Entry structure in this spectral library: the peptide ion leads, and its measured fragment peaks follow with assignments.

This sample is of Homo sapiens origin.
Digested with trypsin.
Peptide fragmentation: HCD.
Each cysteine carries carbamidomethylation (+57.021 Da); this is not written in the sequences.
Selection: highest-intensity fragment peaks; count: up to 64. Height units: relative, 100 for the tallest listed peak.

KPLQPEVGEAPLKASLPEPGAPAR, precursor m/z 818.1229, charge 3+
1408.711 <6>; 1406.733 <15>; 1404.796 <6>; 1310.665 <9>; 1309.680 <9>;
1259.692 <13> (b12+); 1193.652 <8> (y12+); 1065.569 <34> (y11+); 1049.556 <29> (b10+); 994.533 <36> (y10+);
994.039 <14>; 984.510 <37>; 978.518 <8> (b9+); 907.494 <9> (y9+); 794.414 <100> (y8+);
778.898 <7>; 752.886 <8>; 752.396 <6>; 703.867 <29>; 610.390 <7> (internal PLKASL);
583.268 <8> (internal PEVGEA); 568.319 <58> (y6+); 517.309 <18>; 492.757 <9>; 467.297 <7> (b4+);
450.271 <15> (b4-NH3+); 423.225 <15>; 405.249 <6>; 339.234 <13> (b3+); 339.207 <12>;
326.176 <9>; 321.227 <8> (b3-H2O+); 288.202 <9>; 258.144 <6>; 240.133 <6> (internal APA);
228.134 <8>; 227.102 <14>; 226.154 <10> (b2+); 226.118 <9> (internal PGA); 211.144 <13>;
201.123 <7>; 201.105 <10>; 200.139 <8>; 199.107 <11>; 197.128 <7>;
195.112 <9>; 185.092 <6>; 183.149 <15>; 181.097 <8>; 175.119 <27> (y1+);
173.128 <6>; 171.112 <7>; 159.092 <7>; 147.112 <11>; 136.076 <26>;
130.086 <9>; 130.065 <9>; 129.102 <92>; 126.055 <7>; 120.081 <14>;
115.087 <7>; 110.071 <15>; 104.053 <18>; 101.071 <13> (Q immonium)
ID confidence: 99%

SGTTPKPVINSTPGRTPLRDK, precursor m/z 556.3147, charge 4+
938.540 <4> (y17++); 881.509 <10> (b9+); 863.500 <4> (b9-H2O+); 825.969 <73> (y15++); 817.457 <16> (y15-NH3++);
816.965 <9> (y15-H2O++); 768.426 <41> (b8+); 761.923 <4>; 751.425 <4>; 750.412 <11> (b8-H2O+);
727.908 <19> (y13++); 718.416 <4>; 712.394 <5>; 706.398 <4>; 693.733 <7>;
677.348 <11>; 676.849 <7>; 675.369 <9>; 671.365 <100> (y12++); 662.357 <15> (y12-H2O++);
660.046 <15> (y18+++ iso1); 659.711 <10> (y18+++); 656.407 <8>; 647.286 <4>; 626.030 <18> (y17+++);
620.691 <4>; 614.345 <43> (y11++); 607.320 <16>; 598.312 <11>; 593.676 <4> (y16+++);
570.828 <14> (y10++); 550.980 <12> (y15+++); 550.295 <11>; 548.279 <9>; 543.324 <14>;
542.243 <4>; 531.010 <4>; 524.276 <8>; 523.602 <20>; 520.304 <64> (y9++);
511.294 <8> (y9-H2O++); 507.282 <15>; 506.771 <9>; 501.314 <9>; 492.755 <4>;
490.946 <4>; 489.277 <8> (b10-H2O++); 456.256 <11>; 430.278 <12>; 422.278 <15> (internal PKPV);
383.167 <4>; 361.715 <7>; 359.239 <4>; 353.218 <5>; 335.184 <4> (b7++);
329.146 <18> (b4-H2O+); 311.136 <7>; 251.151 <4>; 246.108 <5> (b3+); 228.097 <5> (b3-H2O+);
226.155 <23> (internal PK); 200.104 <7>; 185.092 <9>; 175.119 <9>
ID confidence: 99%

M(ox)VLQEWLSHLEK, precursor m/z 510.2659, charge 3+
1487.308 <13>; 1484.770 <15>; 1054.060 <13>; 1041.542 <32> (y8+); 945.735 <15>;
912.501 <27> (y7+); 901.292 <13>; 784.375 <14>; 766.388 <13>; 750.406 <15>;
727.427 <25>; 726.410 <69> (y6+); 647.345 <23>; 613.330 <77> (y5+); 576.794 <31> (y9-NH3++);
576.296 <24> (y9-H2O++); 553.296 <25> (b5-CH4SO+); 545.461 <14>; 526.292 <19> (y4+); 489.268 <37>;
488.936 <15>; 488.252 <22> (b4+); 464.582 <14>; 427.202 <13>; 421.527 <13>;
415.374 <12>; 408.615 <12>; 389.241 <33> (y3+); 382.518 <13>; 371.194 <14> (internal LQE);
367.535 <12>; 364.212 <14>; 360.194 <25> (b3+); 348.265 <14>; 338.184 <25> (internal LSH);
314.416 <12>; 307.168 <23> (y5++); 287.660 <13>; 281.622 <13>; 255.797 <12>;
247.110 <34> (b2+); 242.150 <40> (internal LQ); 229.154 <32>; 219.117 <98> (a2+); 216.171 <14>;
187.072 <13>; 175.118 <22>; 173.128 <15>; 161.650 <14>; 159.092 <100> (W immonium);
155.118 <45>; 147.113 <47> (y1+); 141.447 <11>; 136.076 <22>; 130.086 <24> (y1-NH3+);
130.065 <15>; 129.103 <49> (y1-H2O+); 120.473 <11>; 120.081 <24>; 112.693 <12>;
110.071 <22> (H immonium); 106.328 <12>; 103.436 <12>; 100.668 <13>
ID confidence: 99%

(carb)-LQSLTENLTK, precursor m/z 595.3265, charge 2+
1148.008 <10>; 1087.054 <11>; 1058.075 <11>; 1039.849 <11>; 1033.169 <10>;
1016.529 <26> (y9-NH3+); 998.527 <15>; 955.104 <11>; 905.495 <91> (y8+); 887.481 <33> (y8-H2O+);
875.690 <11>; 819.991 <10>; 818.460 <19> (y7+); 812.431 <14>; 775.125 <10>;
741.416 <40>; 739.878 <14>; 729.479 <12>; 705.378 <98> (y6+); 640.336 <13>;
604.331 <42> (y5+); 508.273 <15> (y9-H2O++); 480.376 <12>; 475.289 <27> (y4+); 432.599 <11>;
413.202 <19>; 361.244 <22> (y3+); 357.250 <25>; 354.178 <47> (b3-H2O+); 345.141 <29> (internal TEN);
333.562 <12>; 325.697 <12>; 312.156 <13>; 311.171 <34>; 285.156 <38> (b2+);
268.131 <19> (b2-NH3+); 248.160 <35> (y2+); 242.773 <10>; 242.150 <41>; 238.963 <11>;
238.175 <10>; 225.124 <13>; 213.089 <12>; 211.176 <12>; 207.695 <11>;
201.124 <18> (internal SL); 198.087 <17>; 190.560 <11>; 174.124 <18>; 172.133 <11>;
166.717 <15>; 163.086 <18>; 159.092 <82>; 157.350 <10>; 157.097 <47> (b1+);
148.038 <13>; 147.113 <41> (y1+); 131.118 <26>; 130.065 <11>; 129.102 <100> (a1+);
121.170 <10>; 120.081 <34>; 109.024 <10>; 101.071 <62> (Q immonium)
ID confidence: 99%

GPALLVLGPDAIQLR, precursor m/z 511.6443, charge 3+
1004.578 <6> (b11+); 982.568 <18> (y9+); 869.484 <83> (y8+); 852.466 <5> (y8-NH3+); 851.473 <7> (y8-H2O+);
812.463 <58> (y7+); 794.453 <5> (y7-H2O+); 721.461 <9> (b8+); 715.410 <97> (y6+); 664.442 <11> (b7+);
636.447 <5> (a7+); 608.377 <14>; 600.383 <100> (y5+); 565.370 <8>; 551.356 <65> (b6+);
533.345 <7> (b6-H2O+); 529.346 <78> (y4+); 523.361 <26> (a6+); 520.349 <5>; 509.308 <11>;
506.335 <16>; 491.789 <6> (y9++); 464.290 <6>; 454.230 <7>; 452.287 <39> (b5+);
438.271 <19>; 435.245 <21> (y8++); 426.238 <12> (y8-H2O++); 424.292 <25> (a5+); 416.262 <91> (y3+);
410.277 <7>; 408.223 <5>; 406.735 <99> (y7++); 399.235 <8> (y3-NH3+); 397.730 <6> (y7-H2O++);
396.224 <7>; 395.266 <8> (internal PALL); 393.250 <15>; 383.192 <7> (internal LGPD); 351.203 <11>;
341.146 <14> (internal GPDA); 339.203 <30> (b4+); 326.244 <7> (internal LLV); 313.151 <7>; 311.208 <27> (a4+);
298.213 <6> (internal ALL); 294.181 <10>; 288.203 <23> (y2+); 284.124 <12> (internal PDA); 282.182 <13> (internal PAL);
270.108 <26> (internal GPD); 265.177 <6> (y4++); 227.175 <8> (internal LL); 226.119 <32> (b3+); 213.160 <13> (internal LV);
213.087 <26> (internal PD); 198.124 <6> (a3+); 185.165 <16> (internal LV-CO); 185.129 <5> (internal AL); 185.092 <9> (internal PD-CO);
175.119 <24> (y1+); 169.097 <9> (internal PA); 155.082 <31> (b2+); 127.087 <31> (a2+)
ID confidence: 99%